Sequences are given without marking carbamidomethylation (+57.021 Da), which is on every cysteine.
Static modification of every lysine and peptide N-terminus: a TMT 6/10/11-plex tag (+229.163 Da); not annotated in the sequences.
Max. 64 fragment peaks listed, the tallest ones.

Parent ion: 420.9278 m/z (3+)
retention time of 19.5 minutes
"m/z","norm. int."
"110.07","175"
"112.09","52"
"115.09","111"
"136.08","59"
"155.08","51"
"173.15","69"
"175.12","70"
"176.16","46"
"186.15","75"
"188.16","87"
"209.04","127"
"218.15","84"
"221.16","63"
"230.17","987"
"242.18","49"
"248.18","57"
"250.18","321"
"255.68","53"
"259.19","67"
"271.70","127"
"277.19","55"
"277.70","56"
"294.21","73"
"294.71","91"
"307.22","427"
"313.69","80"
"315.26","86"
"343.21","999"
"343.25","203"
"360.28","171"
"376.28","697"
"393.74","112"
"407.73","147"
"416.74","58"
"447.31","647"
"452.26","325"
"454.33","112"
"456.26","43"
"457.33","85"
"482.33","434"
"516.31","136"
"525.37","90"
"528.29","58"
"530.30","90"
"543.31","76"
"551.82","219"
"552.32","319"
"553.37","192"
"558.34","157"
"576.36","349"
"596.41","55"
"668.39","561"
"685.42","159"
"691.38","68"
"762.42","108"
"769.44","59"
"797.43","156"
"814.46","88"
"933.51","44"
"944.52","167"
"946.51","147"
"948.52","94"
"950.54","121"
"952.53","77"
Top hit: LRADEAK
Assignment confidence: very strong, 99%
Alternative assignments: none
Modified residues: only the fixed ones | Calculated monoisotopic mass: 1259.7603 Da | Precursor error: +1.0 ppm | Explained intensity: 58% | Cleavages seen: 6 of 6 | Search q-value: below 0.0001 | Protein: Laminin subunit beta-1 (LAMB1, P07942) | Location: 1470-1476 | Organism: Homo sapiens | Residues whose order the peaks leave open: none
Fragment assignments: b4++ 343.21, cleaved tag 230.17, y1 376.28, y2 447.31, b4-NH3 668.39, b2-NH3 482.33, y3 576.36, b2++ 250.18, b1 343.25, b3-NH3 553.37, b4 685.42, y3-H2O 558.34, b5-NH3 797.43, b5++ 407.73, y5 762.42, b5 814.46, a1 315.26, y4 691.38, b3-NH3++ 277.19, R-NH3 immonium 112.09

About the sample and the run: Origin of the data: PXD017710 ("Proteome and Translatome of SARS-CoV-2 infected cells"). The sample is from Homo sapiens. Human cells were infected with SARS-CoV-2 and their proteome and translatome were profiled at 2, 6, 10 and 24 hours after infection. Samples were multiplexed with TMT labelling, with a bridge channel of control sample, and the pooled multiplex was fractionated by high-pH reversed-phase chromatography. Sample conditions: run type: fraction series; material: cells; fraction: 4. For digestion, trypsin was used. Instrument used: Q Exactive HF. Fragmentation used: HCD.